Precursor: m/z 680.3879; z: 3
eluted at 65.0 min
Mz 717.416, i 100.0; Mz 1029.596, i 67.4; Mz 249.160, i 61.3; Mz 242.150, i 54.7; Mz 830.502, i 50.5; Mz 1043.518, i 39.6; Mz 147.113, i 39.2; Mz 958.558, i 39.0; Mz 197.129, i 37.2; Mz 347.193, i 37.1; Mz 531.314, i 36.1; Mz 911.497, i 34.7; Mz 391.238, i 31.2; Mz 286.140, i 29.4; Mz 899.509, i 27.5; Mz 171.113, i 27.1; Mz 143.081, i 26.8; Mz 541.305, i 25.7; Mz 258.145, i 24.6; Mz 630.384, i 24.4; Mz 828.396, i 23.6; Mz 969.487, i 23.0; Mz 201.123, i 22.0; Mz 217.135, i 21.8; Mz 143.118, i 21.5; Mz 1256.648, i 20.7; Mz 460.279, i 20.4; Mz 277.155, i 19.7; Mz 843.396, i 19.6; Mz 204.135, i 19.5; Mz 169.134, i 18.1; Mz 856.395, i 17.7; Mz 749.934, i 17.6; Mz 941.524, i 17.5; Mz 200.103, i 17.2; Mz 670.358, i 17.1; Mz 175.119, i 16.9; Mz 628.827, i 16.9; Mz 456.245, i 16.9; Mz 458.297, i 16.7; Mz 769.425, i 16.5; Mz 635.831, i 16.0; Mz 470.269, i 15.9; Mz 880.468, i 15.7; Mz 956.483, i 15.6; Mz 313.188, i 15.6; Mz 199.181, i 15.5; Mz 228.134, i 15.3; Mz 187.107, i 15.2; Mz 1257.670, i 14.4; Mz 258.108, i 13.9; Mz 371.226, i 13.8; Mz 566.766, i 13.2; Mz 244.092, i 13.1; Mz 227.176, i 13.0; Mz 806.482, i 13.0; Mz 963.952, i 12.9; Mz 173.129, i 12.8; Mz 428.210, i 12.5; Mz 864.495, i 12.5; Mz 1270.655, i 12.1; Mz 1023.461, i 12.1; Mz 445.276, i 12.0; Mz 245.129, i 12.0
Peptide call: AAVADIKNQVAQLSVAIAEK (0.99)
PTMs: none
Cleavages seen: 15 of 19
Measured neutral mass: 2038.142 Da
Ion assignments:
147.113: y1
347.193: y3
460.279: y4
531.314: y5
630.384: y6
717.416: y7
830.502: y8
958.558: y9
1029.596: y10
749.934: y14 2+
806.482: y15 2+
899.509: y17 2+
143.081: b2
242.150: b3
313.188: b4
541.305: b6
911.497: b9
258.145: y2-H2O
941.524: y9-NH3
143.118: AV-CO internal
171.113: AV internal
173.129: LS-CO internal
187.107: SV internal
200.103: AQ internal
201.123: LS internal
228.134: QV internal
286.140: VAD internal

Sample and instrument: The specimen is from Maribacter sp. MAR_2009_72. Sample details: strain: MAR_2009_72 (DSM 29384); material: cells; medium: HaHa_100V with 0.3 g/L casamino acids; treatment: galactose; dose: 2 g/L; time: harvest at OD600 0.25. Proteins were digested with trypsin. Acquisition details: instrument Q Exactive HF, fragmentation HCD.